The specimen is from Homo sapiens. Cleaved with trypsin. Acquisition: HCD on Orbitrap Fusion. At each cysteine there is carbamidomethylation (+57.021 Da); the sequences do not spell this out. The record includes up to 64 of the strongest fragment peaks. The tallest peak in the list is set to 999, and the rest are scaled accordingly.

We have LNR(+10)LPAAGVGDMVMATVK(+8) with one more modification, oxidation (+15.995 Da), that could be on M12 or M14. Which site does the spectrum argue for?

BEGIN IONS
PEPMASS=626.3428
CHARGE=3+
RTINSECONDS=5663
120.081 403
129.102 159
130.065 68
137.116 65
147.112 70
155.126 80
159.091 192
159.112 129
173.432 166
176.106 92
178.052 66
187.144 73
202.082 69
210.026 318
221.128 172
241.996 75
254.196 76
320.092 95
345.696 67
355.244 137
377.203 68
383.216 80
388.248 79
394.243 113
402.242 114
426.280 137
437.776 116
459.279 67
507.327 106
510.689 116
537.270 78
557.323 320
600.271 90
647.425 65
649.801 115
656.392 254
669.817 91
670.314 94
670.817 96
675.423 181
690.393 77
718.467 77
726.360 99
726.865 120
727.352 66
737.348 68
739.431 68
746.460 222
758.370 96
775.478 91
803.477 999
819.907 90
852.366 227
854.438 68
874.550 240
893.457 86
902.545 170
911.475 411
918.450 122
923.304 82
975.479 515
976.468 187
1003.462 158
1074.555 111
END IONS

LNR(+10)LPAAGVGDM(ox)VMATVK(+8), with M12 as the site. Modification at M12 explains y5 at 557.323 and y6 at 656.392; modification at M14 does not.

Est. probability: 99%
Ions assigned: y1 (155.126) | y2 (254.196) | y3 (355.244) | y4 (426.280) | y5 (557.323) | y6 (656.392) | y8 (918.450) | y9 (975.479) | y10 (1074.555) | b3 (394.243) | b4 (507.327) | b6 (675.423) | b7 (746.460) | b8 (803.477) | b8(2+) (402.242) | b9 (902.545) | b14(2+) (726.360) | y1-H2O (137.116) | y7-CH4SO (739.431) | y9-CH4SO (911.475) | a6 (647.425) | a8 (775.478) | a9 (874.550) | int GDM(ox) (320.092) | b14(2+) isotope (726.865)